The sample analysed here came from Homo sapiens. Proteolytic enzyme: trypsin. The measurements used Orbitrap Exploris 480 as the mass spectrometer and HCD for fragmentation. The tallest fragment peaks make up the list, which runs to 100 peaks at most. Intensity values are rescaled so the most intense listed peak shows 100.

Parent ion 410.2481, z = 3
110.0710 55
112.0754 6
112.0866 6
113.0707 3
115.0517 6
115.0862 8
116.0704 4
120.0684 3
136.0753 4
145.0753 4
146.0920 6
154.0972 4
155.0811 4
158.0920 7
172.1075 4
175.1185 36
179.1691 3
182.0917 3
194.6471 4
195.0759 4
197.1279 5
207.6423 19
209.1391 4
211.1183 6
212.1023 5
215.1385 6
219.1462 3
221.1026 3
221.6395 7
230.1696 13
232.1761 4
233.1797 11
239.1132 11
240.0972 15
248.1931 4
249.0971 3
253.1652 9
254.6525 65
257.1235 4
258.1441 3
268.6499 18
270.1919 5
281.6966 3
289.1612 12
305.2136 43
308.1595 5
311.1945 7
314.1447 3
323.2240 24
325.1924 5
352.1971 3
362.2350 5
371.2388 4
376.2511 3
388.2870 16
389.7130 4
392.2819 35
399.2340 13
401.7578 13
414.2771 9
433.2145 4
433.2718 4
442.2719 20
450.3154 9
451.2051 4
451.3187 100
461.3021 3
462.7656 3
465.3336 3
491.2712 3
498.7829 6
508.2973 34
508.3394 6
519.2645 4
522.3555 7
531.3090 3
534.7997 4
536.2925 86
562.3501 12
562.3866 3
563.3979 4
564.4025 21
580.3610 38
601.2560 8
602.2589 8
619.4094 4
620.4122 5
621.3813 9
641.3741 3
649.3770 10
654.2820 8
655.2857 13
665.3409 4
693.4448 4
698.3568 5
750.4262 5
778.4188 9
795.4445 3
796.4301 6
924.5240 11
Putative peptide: IREHLEK(+304.21)
Assignment confidence: highly likely
Also possible: none found
Molecular formula: C48[13C]7H94N14[15N]2O15
Precursor error: -2.9 ppm
Intensity explained: 43%
Cleavages seen: 5 of 6
Precursor neutral mass: 1227.722 Da
Stretches of unproven order: I1-R2
Matched peaks: immonium H = 110.0710 | immonium R-NH3 = 112.0866 | b2-NH3+ = 253.1652 | b4++ = 268.6499 | b2+ = 270.1919 | intact tag = 305.2136 | b5++ = 325.1924 | a3+ = 371.2388 | b6++ = 389.7130 | b3+ = 399.2340 | y1+ = 451.3187 | a4+ = 508.2973 | b4-NH3+ = 519.2645 | b4+ = 536.2925 | y2-H2O+ = 562.3501 | y2+ = 580.3610 | a5+ = 621.3813 | b5+ = 649.3770 | y3+ = 693.4448 | a6+ = 750.4262 | b6+ = 778.4188